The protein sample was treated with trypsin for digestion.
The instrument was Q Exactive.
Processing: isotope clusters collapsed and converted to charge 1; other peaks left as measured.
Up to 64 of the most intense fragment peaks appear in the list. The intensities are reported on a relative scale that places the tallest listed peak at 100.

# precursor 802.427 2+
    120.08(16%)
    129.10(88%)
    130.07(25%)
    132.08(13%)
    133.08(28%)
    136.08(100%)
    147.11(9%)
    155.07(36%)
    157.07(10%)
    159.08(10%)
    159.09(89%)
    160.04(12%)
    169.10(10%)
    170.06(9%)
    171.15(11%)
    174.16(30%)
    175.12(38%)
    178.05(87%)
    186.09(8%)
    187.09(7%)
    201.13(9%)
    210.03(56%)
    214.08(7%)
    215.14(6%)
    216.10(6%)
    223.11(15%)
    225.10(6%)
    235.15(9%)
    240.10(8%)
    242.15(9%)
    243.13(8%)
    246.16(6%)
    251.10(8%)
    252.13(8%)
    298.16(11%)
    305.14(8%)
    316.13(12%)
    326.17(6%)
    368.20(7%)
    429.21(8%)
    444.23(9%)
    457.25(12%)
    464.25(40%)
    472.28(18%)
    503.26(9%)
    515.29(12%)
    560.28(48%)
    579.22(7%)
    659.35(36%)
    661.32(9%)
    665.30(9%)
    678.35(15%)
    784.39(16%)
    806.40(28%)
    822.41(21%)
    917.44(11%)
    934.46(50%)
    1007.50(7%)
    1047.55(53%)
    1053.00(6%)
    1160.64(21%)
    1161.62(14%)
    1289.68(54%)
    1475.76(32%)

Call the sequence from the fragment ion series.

Precursor at m/z 802.427 and 2+, hence neutral mass 1602.839 Da.

y ladder (C-terminus first), start = water + proton (19.018):
y1 175.12: +156.10 = R
y? 464.25: +289.13 = a gap, left open
y? 678.35: +214.10 = a gap that could be D + V
y? 806.40: +128.05 = Q
y? 934.46: +128.06 = Q
y? 1047.55: +113.09 = L/I
y? 1160.64: +113.09 = L/I
y? 1289.68: +129.04 = E
y? 1475.76: +186.08 = W
Last y ion to MH+: 128.09 = K

Putting the steps together: KWELLQQ<214.10><289.13>R. This is not a full sequence. L stands for leucine or isoleucine, which have the same mass.

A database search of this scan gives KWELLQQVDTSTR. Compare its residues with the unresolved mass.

214.10 Da is VD, whose residues add up to 214.095.
289.13 Da is TST, whose residues add up to 289.127.
The peptide's calculated mass is 1602.837 Da.

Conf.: confident, 99%
Fragment annotation: immonium W at 159.09, y1 at 175.12, b2-NH3 at 298.16, b3 at 444.23, y4 at 464.25, y6-NH3 at 661.32, y6 at 678.35, y7 at 806.40, y8-NH3 at 917.44, y8 at 934.46, y9 at 1047.55, y10 at 1160.64, y11 at 1289.68, y12 at 1475.76